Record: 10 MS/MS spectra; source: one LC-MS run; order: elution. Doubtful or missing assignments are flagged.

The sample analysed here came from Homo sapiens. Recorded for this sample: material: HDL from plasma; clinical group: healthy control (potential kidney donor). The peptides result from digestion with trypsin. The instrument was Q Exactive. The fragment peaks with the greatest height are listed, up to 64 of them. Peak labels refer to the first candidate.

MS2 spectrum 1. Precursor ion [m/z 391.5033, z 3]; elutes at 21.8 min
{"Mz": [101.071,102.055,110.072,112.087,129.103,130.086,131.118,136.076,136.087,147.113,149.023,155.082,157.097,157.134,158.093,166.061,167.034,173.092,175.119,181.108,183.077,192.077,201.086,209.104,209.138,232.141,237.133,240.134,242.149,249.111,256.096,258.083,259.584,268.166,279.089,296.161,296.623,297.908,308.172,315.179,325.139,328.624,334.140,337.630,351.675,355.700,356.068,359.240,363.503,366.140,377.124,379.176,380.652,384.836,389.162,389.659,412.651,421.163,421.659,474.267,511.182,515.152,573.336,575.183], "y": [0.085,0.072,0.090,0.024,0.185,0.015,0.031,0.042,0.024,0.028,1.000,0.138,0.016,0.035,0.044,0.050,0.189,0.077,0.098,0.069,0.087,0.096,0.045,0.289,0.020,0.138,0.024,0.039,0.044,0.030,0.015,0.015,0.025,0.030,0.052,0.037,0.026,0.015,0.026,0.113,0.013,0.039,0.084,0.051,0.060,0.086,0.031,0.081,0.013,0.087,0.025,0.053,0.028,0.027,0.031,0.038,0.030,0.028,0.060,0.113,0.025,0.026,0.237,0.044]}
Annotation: 101.071 [imm. Q]; 102.055 [a1]; 112.087 [imm. R-NH3]; 158.093 [y1-NH3]; 173.092 [a2]; 175.119 [y1]; 183.077 [b2-H2O]; 201.086 [b2]; 232.141 [y2]; 259.584 [y4²⁺]; 279.089 [y5-H2O²⁺]; 296.161 [b3-H2O]; 315.179 [y3-CH4SO]; 328.624 [y6-H2O²⁺]; 334.140 [y7-CH4SO²⁺]; 337.630 [y6²⁺]; 366.140 [y7²⁺]; 379.176 [y3]; 421.163 [y8-H2O²⁺]; 421.659 [y8-NH3²⁺]; 511.182 [y5-CH4SO]; 575.183 [y5]
Match: EALQGVGDM(ox)GR + an aluminium ion in place of three protons (+23.958 Da) (site open) (90%)
Observed mass: 1171.488 Da

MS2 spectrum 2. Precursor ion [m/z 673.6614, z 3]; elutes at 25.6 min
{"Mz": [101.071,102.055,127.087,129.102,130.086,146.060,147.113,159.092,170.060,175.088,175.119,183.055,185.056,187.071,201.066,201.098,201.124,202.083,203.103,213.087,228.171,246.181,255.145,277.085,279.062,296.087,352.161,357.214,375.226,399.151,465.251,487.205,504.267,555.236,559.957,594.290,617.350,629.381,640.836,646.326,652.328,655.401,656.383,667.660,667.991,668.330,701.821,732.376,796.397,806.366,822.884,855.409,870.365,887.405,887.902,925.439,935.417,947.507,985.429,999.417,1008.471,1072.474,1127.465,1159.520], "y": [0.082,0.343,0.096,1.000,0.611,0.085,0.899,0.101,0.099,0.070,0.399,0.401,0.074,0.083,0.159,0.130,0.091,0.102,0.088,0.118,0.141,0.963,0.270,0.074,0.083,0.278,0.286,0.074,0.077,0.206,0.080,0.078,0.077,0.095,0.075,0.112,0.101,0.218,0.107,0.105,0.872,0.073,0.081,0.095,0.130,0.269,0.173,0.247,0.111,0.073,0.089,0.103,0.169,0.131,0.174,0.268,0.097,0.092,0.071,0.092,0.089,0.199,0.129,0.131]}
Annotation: 101.071 [imm. Q]; 102.055 [a1]; 129.102 [y1-H2O]; 130.086 [y1-NH3]; 147.113 [y1]; 187.071 [int. EG]; 203.103 [a2]; 213.087 [b2-H2O]; 228.171 [y2-H2O]; 246.181 [y2]; 357.214 [y3-H2O]; 375.226 [y3]; 399.151 [b4-H2O]; 465.251 [y8-H2O²⁺]; 487.205 [int. DLEE]; 504.267 [y4]; 594.290 [y10-H2O²⁺]; 617.350 [y5]; 652.328 [prec-CH4SO³⁺]; 667.660 [prec-H2O³⁺]; 667.991 [prec-NH3³⁺]; 668.330 [b6-H2O]; 701.821 [b12²⁺]; 732.376 [y6]; 796.397 [b7-H2O]; 822.884 [b14²⁺]; 887.405 [b15²⁺]; 887.902 [b15²⁺ M+1]; 925.439 [b8]; 947.507 [y8]; 1008.471 [b9-CH4SO]; 1072.474 [b9]
Match: ETEGLRQE(-h2o)M(ox)SKDLEEVK (30%); alternatively ET(-h2o)EGLRQEM(ox)SKDLEEVK (20%); alternatively ETE(-h2o)GLRQEM(ox)SKDLEEVK (15%); alternatively E(-h2o)TEGLRQEM(ox)SKDLEEVK (15%); alternatively something unlisted (20%)
Observed mass: 2017.962 Da

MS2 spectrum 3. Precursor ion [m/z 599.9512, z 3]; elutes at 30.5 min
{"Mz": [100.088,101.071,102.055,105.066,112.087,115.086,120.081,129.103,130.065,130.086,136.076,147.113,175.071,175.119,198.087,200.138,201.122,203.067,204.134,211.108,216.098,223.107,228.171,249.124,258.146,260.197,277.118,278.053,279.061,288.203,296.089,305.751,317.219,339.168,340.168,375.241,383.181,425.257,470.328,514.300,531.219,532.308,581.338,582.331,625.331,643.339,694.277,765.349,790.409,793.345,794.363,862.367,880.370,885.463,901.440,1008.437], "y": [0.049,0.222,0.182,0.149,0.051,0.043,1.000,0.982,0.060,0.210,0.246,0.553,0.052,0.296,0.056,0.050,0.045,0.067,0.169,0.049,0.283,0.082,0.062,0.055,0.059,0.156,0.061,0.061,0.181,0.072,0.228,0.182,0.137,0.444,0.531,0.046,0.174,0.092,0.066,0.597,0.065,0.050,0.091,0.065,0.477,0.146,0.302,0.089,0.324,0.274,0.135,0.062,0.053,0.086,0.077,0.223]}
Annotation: 101.071 [imm. Q]; 102.055 [imm. E]; 112.087 [imm. R-NH3]; 120.081 [imm. F]; 129.103 [y1-H2O]; 130.086 [y1-NH3]; 136.076 [imm. Y]; 147.113 [y1]; 175.071 [a2]; 198.087 [int. GS(-h2o)A]; 203.067 [b2]; 204.134 [y2]; 216.098 [int. SQ]; 249.124 [int. FE-CO]; 277.118 [int. FE]; 317.219 [y3]; 514.300 [y6]; 531.219 [b5]; 625.331 [y7-H2O]; 643.339 [y7]; 694.277 [b6]; 765.349 [a7]; 790.409 [y8]; 793.345 [b7]; 862.367 [b8-H2O]; 880.370 [b8]; 901.440 [y9-NH3]; 1008.437 [b9]
Match: DSGRDYVSQFEGS(-h2o)ALGK (50%); alternatively DSGRDYVSQFE(-h2o)GSALGK (35%); alternatively something unlisted (15%)
Observed mass: 1796.832 Da

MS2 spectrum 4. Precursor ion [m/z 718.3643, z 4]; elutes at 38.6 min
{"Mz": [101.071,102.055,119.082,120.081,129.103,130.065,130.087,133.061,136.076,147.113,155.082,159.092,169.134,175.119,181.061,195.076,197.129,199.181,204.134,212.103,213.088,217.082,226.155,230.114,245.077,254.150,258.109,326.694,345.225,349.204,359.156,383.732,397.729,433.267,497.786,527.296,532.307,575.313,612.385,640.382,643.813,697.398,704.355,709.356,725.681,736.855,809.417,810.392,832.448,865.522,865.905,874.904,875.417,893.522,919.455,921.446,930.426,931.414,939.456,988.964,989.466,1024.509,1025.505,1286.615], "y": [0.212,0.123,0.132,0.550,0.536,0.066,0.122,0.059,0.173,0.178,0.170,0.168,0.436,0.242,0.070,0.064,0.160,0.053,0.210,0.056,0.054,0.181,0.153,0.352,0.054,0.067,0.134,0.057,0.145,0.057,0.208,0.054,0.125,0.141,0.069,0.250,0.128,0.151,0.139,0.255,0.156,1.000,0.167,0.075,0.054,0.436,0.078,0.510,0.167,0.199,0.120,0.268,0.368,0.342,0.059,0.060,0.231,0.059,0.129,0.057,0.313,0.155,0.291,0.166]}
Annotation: 101.071 [imm. Q]; 102.055 [imm. E]; 120.081 [imm. F]; 155.082 [int. GP]; 159.092 [imm. W]; 169.134 [int. PV-CO]; 175.119 [y1]; 197.129 [int. PV]; 212.103 [int. TQ-H2O]; 230.114 [int. TQ]; 254.150 [int. GPV]; 258.109 [int. EQ]; 345.225 [y3]; 349.204 [b6²⁺]; 359.156 [int. TQE]; 397.729 [b7²⁺]; 497.786 [b9²⁺]; 527.296 [b4]; 575.313 [y5]; 612.385 [a5]; 640.382 [b5]; 643.813 [y11²⁺]; 697.398 [b6]; 704.355 [y6]; 736.855 [y12²⁺]; 810.392 [y13²⁺]; 832.448 [y7]; 865.522 [a8]; 865.905 [y14-H2O²⁺]; 874.904 [y14²⁺]; 893.522 [b8]; 930.426 [y15-NH3²⁺]; 989.466 [y16²⁺]; 1286.615 [y11]
Match: LREQLGPVTQEFWDN(-nh3)LEKETEGLR (70%); alternatively something unlisted (30%)
Observed mass: 2869.428 Da

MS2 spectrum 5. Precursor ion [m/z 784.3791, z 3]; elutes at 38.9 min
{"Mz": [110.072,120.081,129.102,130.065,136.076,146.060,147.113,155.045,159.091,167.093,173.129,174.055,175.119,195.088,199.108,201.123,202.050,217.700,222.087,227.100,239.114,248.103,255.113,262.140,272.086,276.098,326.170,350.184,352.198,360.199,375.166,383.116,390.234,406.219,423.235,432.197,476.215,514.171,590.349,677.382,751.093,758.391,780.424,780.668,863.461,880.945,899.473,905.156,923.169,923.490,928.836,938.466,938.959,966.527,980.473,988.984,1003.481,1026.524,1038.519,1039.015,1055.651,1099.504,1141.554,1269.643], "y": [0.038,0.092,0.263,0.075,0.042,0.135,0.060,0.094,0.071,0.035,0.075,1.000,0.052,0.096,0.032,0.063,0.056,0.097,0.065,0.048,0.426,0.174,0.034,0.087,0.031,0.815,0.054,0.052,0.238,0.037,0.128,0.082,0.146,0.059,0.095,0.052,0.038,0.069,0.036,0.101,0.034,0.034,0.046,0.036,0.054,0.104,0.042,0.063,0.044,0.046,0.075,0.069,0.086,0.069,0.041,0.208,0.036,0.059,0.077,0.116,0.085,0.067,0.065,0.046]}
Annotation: 120.081 [imm. F]; 129.102 [y1-H2O]; 136.076 [imm. Y]; 147.113 [y1]; 159.091 [imm. W]; 248.103 [a2]; 262.140 [y2]; 276.098 [b2]; 375.166 [b3]; 390.234 [y3]; 476.215 [b4]; 590.349 [y5]; 677.382 [y6]; 863.461 [y7]; 880.945 [y15²⁺]; 938.466 [y16²⁺]; 980.473 [y17-NH3²⁺]; 988.984 [y17²⁺]; 1026.524 [y8]; 1038.519 [y18²⁺]; 1039.015 [y18²⁺ M+1]; 1141.554 [y9]; 1269.643 [y10]
Match: GW(diox)VTDGFSSLKDYWSTVKDK (90%)
Modified residues: dioxidation on W2
Theoretical neutral mass: 2350.1117 Da
Observed mass: 2350.115 Da

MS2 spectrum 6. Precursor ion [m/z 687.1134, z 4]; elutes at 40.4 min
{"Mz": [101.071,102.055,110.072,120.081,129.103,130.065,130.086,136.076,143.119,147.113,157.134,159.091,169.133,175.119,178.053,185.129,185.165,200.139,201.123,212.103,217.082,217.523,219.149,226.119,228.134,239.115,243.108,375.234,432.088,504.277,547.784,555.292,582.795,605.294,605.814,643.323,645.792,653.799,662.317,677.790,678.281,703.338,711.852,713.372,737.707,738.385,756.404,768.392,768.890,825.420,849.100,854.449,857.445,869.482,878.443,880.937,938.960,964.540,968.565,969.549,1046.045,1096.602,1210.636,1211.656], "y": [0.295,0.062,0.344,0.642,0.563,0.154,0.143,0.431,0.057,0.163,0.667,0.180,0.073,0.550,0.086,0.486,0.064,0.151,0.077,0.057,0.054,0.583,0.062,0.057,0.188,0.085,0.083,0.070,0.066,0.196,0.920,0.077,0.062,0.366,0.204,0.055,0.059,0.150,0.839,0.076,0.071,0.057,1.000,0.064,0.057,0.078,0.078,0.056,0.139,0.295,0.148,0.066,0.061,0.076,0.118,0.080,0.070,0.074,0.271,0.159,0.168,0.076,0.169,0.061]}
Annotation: 101.071 [imm. Q]; 102.055 [imm. E]; 110.072 [imm. H]; 136.076 [imm. Y]; 157.134 [a2]; 175.119 [y1]; 185.129 [b2]; 200.139 [int. VQ-CO]; 201.123 [int. TV]; 228.134 [int. VQ]; 239.115 [int. HT]; 243.108 [int. QN]; 375.234 [y3]; 504.277 [y4]; 547.784 [y9²⁺]; 605.294 [y10²⁺]; 653.799 [y11-NH3²⁺]; 662.317 [y11²⁺]; 703.338 [y12-NH3²⁺]; 711.852 [y12²⁺]; 738.385 [b7-H2O]; 756.404 [b7]; 768.392 [y13²⁺]; 825.420 [y14²⁺]; 854.449 [y22³⁺]; 857.445 [y7-NH3]; 869.482 [b8]; 880.937 [y15-NH3²⁺]; 968.565 [b9]; 1046.045 [y18²⁺]; 1096.602 [b10]; 1210.636 [b11]
Match: LAGYLHTLVQNLVNN(deam)GYVRDETVR (98%)
Modified residues: deamidation on N15
Theoretical neutral mass: 2744.4246 Da
Observed mass: 2744.424 Da

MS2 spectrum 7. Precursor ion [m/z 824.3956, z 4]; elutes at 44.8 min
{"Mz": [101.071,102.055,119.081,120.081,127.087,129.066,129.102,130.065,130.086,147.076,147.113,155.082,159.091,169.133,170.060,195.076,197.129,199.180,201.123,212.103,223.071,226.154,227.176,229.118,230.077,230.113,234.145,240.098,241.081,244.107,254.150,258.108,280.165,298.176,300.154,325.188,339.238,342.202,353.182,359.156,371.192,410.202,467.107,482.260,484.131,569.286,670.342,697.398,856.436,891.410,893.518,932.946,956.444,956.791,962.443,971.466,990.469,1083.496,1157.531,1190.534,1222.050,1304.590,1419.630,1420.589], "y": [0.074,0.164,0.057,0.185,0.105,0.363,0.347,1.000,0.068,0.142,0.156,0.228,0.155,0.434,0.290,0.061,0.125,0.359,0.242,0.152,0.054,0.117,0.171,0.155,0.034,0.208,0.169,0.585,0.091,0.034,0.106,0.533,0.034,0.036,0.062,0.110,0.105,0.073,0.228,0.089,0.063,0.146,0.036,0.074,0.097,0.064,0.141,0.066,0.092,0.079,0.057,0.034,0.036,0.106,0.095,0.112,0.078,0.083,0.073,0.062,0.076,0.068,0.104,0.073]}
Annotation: 101.071 [imm. Q]; 102.055 [a1]; 120.081 [imm. F]; 129.102 [y1-H2O]; 130.086 [y1-NH3]; 147.113 [y1]; 159.091 [imm. W]; 230.113 [a2]; 234.145 [y2]; 240.098 [b2-H2O]; 241.081 [b2-NH3]; 254.150 [int. GPV]; 258.108 [b2]; 280.165 [int. PVT-H2O]; 298.176 [int. PVT]; 300.154 [int. EGL]; 353.182 [b3-H2O]; 359.156 [int. TQE]; 371.192 [b3]; 410.202 [b4-H2O]; 990.469 [y16²⁺]; 1157.531 [b19-NH3²⁺]
Match: EQLGPVTQEFWDNLEK(cam)ETEGLRQEM(ox)SK (10%); alternatively EQLGPVTQEFWDNLEKETEGLRQE(cam)M(ox)SK (5%); alternatively EQLGPVTQEFWDNLEKETE(cam)GLRQEM(ox)SK (5%); alternatively EQLGPVTQEFWDNLEKE(cam)TEGLRQEM(ox)SK (5%); alternatively something unlisted (75%)
Observed mass: 3293.553 Da

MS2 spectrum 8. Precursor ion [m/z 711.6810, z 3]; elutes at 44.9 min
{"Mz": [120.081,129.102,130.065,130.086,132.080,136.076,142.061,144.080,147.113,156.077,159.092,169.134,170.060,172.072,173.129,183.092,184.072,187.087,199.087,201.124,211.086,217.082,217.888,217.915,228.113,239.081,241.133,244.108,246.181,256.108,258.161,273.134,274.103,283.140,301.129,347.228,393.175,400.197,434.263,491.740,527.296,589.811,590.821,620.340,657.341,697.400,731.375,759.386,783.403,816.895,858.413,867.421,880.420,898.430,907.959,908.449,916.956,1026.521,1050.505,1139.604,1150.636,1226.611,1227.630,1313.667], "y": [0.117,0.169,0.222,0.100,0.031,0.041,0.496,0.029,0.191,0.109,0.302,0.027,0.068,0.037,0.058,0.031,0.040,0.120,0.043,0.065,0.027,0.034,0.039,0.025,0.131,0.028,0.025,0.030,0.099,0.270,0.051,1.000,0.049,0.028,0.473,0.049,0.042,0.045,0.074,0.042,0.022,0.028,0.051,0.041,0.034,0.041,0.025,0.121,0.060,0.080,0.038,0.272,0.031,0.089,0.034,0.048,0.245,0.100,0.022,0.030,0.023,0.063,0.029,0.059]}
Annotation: 120.081 [imm. F]; 129.102 [y1-H2O]; 130.086 [y1-NH3]; 136.076 [imm. Y]; 147.113 [y1]; 159.092 [imm. W]; 173.129 [int. VT-CO]; 201.124 [int. VT]; 217.082 [int. TD]; 246.181 [y2]; 273.134 [a2]; 274.103 [int. TDG]; 301.129 [b2]; 347.228 [y3]; 400.197 [b3]; 434.263 [y4]; 620.340 [y5]; 657.341 [y11²⁺]; 759.386 [y13²⁺]; 783.403 [y6]; 816.895 [y14²⁺]; 858.413 [y15-H2O²⁺]; 867.421 [y15²⁺]; 880.420 [y7-H2O]; 898.430 [y7]; 907.959 [y16-H2O²⁺]; 908.449 [y16-NH3²⁺]; 916.956 [y16²⁺]; 1026.521 [y8]; 1139.604 [y9]; 1313.667 [y11]
Match: (cam)-GWVTDGFSSLKDYWSTVK (70%); alternatively something unlisted (30%)
Observed mass: 2132.021 Da

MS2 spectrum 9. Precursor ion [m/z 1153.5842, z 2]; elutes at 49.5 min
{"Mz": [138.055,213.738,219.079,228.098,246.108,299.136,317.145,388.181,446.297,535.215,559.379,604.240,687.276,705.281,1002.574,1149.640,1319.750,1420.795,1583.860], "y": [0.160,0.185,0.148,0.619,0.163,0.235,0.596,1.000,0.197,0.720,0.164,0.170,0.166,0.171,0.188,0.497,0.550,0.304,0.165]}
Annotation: 219.079 [int. AM(ox)]; 228.098 [b2-H2O]; 246.108 [b2]; 299.136 [b3-H2O]; 317.145 [b3]; 388.181 [b4]; 446.297 [y4]; 535.215 [b5]; 559.379 [y5]; 604.240 [b6-H2O]; 705.281 [b7-H2O]; 1002.574 [y9]; 1149.640 [y10]; 1319.750 [y12]; 1420.795 [y13]; 1583.860 [y14]
Match: (cam)-STAAM(ox)STYTGIFTDQVLSVLK (75%); alternatively something unlisted (25%)
Observed mass: 2305.154 Da

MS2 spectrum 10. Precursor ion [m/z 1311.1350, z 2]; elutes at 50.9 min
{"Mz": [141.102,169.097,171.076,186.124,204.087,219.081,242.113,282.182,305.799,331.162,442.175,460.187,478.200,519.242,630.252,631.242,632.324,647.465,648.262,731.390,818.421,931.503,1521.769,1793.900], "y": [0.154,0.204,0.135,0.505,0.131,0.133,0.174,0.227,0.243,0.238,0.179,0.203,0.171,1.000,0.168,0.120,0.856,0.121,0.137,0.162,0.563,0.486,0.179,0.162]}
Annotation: 171.076 [b2-H2O]; 219.081 [int. AM(ox)]; 242.113 [b3-H2O]; 331.162 [b4]; 460.187 [b5-H2O]; 478.200 [b5]; 519.242 [y4]; 632.324 [y5]; 648.262 [b7-H2O]; 731.390 [y6]; 818.421 [y7]; 931.503 [y8]; 1521.769 [y13]
Match: STAAM(ox)STYTGIFTDQVLSVLK(cam)GEE (15%); alternatively STAAM(ox)STYTGIFTDQVLSVLKGE(cam)E (10%); alternatively STAAM(ox)STYTGIFTDQVLSVLKGEE(cam) (10%); alternatively something unlisted (65%)
Observed mass: 2620.255 Da